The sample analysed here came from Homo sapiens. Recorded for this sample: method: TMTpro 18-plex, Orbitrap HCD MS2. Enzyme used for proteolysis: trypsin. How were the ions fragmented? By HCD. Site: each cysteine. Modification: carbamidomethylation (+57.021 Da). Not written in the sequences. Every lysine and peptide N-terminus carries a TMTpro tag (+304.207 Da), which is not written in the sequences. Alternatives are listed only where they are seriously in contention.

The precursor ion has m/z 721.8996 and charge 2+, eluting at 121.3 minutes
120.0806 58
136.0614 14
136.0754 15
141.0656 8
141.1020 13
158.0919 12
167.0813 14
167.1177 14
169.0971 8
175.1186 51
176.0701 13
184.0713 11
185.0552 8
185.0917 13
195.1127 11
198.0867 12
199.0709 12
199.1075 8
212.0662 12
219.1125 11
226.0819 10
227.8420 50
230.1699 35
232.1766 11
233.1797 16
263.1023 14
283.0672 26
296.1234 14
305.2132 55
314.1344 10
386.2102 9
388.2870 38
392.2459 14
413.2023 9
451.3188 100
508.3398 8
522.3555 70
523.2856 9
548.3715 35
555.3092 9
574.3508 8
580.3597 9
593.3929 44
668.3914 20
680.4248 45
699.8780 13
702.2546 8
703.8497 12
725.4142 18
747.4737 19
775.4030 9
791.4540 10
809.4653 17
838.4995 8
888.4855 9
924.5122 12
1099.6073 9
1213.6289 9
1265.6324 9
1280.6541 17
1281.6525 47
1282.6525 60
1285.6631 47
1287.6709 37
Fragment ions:
- 305.2132: tag ion
- 175.1186: y1
- 668.3914: b3
- 725.4142: b4
- 136.0754: Y immonium
- 392.2459: b1
- 158.0919: y1-NH3
- 555.3092: b2
- 775.4030: y7
- 888.4855: y8
- 838.4995: b5
Best hit: SYLGLTNQSR 90%
Formula: C56[13C]7H104N16[15N]2O20 | Precursor mass error: -0.2 ppm | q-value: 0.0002 | Organism: Homo sapiens